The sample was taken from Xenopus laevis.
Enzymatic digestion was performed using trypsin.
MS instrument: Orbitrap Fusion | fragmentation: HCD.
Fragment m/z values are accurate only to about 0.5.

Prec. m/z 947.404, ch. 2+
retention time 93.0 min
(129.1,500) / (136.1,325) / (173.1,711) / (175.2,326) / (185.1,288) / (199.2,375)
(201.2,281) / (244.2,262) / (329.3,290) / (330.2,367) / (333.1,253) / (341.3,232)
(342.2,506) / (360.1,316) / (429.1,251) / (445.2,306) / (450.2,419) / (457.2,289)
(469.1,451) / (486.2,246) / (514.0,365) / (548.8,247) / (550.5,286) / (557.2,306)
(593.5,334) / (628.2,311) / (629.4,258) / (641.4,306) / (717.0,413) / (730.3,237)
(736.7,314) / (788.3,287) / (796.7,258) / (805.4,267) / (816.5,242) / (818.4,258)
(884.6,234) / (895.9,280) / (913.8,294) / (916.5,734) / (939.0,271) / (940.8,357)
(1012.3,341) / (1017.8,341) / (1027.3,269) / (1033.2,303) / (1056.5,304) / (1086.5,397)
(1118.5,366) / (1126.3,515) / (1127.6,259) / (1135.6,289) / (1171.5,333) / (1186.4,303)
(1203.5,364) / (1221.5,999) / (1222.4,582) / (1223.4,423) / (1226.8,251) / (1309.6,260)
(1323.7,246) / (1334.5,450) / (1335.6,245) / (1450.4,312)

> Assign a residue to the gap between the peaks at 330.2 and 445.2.
The gap is 115.0, which matches aspartate (D), residue mass 115.0.

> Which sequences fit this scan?
SLEDDICSDTSFMFQR
Estimated probability: 0.99

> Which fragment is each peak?
175.2 (y1), 450.2 (y3), 916.5 (y7), 1118.5 (y9), 1221.5 (y10), 1334.5 (y11), 201.2 (b2), 330.2 (b3), 445.2 (b4), 173.1 (a2), 1222.4 (y10 M+1), 1335.6 (y11 M+1)

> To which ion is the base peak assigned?
Peak m/z 1221.5 -> y10: the last 10 residues (CSDTSFMFQR), charge 1+.

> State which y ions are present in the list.
y1, y3, y7, y9, y10 and y11.

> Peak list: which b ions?
b2, b3 and b4.